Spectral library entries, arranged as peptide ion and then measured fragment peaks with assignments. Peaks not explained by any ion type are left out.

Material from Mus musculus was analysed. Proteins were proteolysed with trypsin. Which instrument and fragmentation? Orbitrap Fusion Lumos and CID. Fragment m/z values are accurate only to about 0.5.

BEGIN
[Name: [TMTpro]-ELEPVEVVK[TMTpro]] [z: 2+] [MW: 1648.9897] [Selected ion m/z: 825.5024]
[434.29,260] b_1 / [451.32,420] y_1 / [547.31,380] b_2 / [550.33,158] y_2 / [649.60,158] y_3 /
[676.39,999] b_3 / [773.47,44] b_4 / [778.56,130] y_4 / [816.37,268] p-H2O²⁺ / [872.39,115] b_5 /
[974.63,869] y_6 / [975.71,82] y_6 iso1 / [1001.45,203] b_6 / [1100.61,258] b_7 / [1103.71,172] y_7 /
[1199.72,386] b_8
END
Confidence: very high